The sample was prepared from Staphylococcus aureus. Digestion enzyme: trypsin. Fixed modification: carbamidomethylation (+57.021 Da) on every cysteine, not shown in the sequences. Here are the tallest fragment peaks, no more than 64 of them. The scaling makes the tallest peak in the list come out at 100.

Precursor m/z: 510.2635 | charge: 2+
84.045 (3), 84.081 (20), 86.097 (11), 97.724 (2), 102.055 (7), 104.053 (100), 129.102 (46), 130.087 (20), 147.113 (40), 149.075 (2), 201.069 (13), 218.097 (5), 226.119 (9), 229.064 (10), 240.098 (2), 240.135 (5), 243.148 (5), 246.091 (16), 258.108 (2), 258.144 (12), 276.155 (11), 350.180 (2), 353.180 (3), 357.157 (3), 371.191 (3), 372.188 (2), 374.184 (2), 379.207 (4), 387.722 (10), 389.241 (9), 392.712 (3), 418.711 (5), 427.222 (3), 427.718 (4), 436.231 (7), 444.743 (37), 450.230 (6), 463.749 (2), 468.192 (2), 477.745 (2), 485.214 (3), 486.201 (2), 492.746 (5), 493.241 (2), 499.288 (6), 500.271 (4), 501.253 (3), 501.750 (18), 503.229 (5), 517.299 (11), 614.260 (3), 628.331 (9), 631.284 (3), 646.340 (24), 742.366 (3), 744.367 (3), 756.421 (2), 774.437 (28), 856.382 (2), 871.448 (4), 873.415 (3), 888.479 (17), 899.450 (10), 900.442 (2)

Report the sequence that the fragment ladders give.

Since the precursor at m/z 510.2635 has charge 2+, its neutral mass is 1018.512 Da.

y series, C-terminal residue first, counted from water plus a proton (19.018):
y1 147.113: +128.095 = K
y2 276.155: +129.042 = E
y3 389.241: +113.086 = L/I
y4 517.299: +128.058 = Q
y5 646.340: +129.041 = E
y6 774.437: +128.097 = K
y7 888.479: +114.042 = N
Subtracting the last y ion from MH+: 131.04 = M

b ladder, starting at 1.007 for a proton, read from the N-terminus:
b2 246.091: +245.084 = a gap that may be M + N (this step gives no order)
b3 374.184: +128.093 = K
b4 503.229: +129.045 = E
b5 631.284: +128.055 = Q
b6 744.367: +113.083 = L/I
b7 873.415: +129.048 = E
From: last b ion; to: whole peptide (MH+ - H2O); difference: 128.09 = K

Answer: the peptide is MNKEQLEK, with calculated mass 1018.512 Da. Note that the steps do not separate L from I.

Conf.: 0.99
Labelled peaks:
147.113,y1
276.155,y2
389.241,y3
517.299,y4
646.340,y5
774.437,y6
387.722,y6 2+
888.479,y7
444.743,y7 2+
246.091,b2
374.184,b3
503.229,b4
631.284,b5
744.367,b6
873.415,b7
129.102,y1-H2O
130.087,y1-NH3
258.144,y2-H2O
499.288,y4-H2O
500.271,y4-NH3
628.331,y5-H2O
756.421,y6-H2O
379.207,y6-NH3 2+
871.448,y7-NH3
436.231,y7-NH3 2+
229.064,b2-NH3
357.157,b3-NH3
485.214,b4-H2O
486.201,b4-NH3
614.260,b5-NH3
856.382,b7-NH3
218.097,a2
501.253,precursor-H2O 2+
501.750,precursor-NH3 2+
240.098,internal-EQ-H2O
258.108,internal-EQ
353.180,internal-EQL-H2O
371.191,internal-EQL
372.188,internal-NKE
84.045,imm(E-H2O)
84.081,imm(K-NH3)
86.097,imm(L/I)
102.055,imm(E)
104.053,imm(M)